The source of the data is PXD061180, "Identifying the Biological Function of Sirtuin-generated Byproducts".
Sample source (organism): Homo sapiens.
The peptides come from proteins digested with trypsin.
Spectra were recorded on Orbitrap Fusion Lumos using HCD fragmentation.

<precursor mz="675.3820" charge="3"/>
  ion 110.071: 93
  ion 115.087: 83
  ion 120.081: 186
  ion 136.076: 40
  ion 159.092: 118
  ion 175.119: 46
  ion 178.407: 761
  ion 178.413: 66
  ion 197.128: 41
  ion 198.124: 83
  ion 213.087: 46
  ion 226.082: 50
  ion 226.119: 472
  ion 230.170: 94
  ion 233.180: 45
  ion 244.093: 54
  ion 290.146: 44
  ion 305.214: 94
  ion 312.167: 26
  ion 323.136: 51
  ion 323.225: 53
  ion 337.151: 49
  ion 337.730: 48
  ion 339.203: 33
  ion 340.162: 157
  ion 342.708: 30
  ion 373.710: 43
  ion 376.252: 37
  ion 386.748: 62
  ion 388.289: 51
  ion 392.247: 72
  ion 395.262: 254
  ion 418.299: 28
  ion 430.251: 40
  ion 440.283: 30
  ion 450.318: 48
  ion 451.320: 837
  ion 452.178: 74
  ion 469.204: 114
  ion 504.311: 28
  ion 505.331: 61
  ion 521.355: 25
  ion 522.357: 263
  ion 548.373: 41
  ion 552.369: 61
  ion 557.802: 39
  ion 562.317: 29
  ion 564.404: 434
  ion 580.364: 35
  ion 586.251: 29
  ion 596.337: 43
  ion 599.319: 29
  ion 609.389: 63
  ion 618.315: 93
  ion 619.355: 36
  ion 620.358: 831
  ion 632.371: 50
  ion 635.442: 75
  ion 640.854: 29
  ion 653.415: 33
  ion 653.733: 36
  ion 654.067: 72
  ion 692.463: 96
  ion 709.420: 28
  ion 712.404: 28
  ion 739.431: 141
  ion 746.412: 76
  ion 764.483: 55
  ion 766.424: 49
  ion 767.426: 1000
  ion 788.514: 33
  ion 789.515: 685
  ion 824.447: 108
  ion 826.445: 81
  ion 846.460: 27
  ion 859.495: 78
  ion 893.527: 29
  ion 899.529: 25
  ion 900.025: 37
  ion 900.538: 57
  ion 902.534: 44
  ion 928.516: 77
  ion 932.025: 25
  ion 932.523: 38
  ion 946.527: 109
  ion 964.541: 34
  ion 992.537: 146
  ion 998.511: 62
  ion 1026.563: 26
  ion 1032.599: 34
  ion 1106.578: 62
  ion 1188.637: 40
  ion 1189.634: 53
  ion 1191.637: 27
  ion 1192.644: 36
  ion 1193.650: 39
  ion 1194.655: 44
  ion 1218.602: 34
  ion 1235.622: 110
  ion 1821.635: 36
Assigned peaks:
767.426 b4
451.320 y1
620.358 b3
789.515 y4
226.119 internal PQ
564.404 y2
395.262 y4^2
120.081 immonium F
340.162 internal PQN
992.537 b6
739.431 a4
469.204 internal PQNE
1235.622 b8
692.463 y3
305.214 cleaved tag
198.124 internal PQ-CO
392.247 b1
1106.578 b7
386.748 y4-NH3^2
505.331 b2
244.093 internal NE
226.082 internal NE-H2O
1032.599 y6
1218.602 b8-NH3
964.541 a6
339.203 internal PQI
846.460 b5-H2O
Rank 1: (tmtpro)-SLDFPQNEPQIK(tmtpro), high
Monoisotopic mass: 2023.1235 Da
Error: +0.3 ppm
Intensity explained: 58%
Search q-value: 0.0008
Taxon: Homo sapiens
Neutral mass: 2023.124 Da
Order taken from the database: P5-Q6